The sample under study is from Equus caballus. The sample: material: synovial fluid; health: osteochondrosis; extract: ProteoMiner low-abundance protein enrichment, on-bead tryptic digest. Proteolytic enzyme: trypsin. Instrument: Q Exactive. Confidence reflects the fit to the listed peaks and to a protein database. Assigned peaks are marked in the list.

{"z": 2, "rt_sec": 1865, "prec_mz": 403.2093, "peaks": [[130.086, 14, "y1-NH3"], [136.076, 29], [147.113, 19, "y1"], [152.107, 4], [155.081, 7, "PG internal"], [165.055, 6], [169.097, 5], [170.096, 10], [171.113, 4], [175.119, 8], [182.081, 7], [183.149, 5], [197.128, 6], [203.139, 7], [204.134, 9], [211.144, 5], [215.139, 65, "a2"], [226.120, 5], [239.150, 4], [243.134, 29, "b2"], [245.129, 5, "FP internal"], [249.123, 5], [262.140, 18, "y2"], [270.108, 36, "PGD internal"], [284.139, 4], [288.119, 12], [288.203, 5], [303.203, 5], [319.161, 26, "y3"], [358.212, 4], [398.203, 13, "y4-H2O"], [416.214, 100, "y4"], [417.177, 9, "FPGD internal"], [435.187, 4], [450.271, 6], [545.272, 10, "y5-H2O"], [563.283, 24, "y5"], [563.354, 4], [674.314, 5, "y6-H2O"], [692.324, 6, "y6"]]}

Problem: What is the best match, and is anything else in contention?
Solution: LEFPGDK [99%]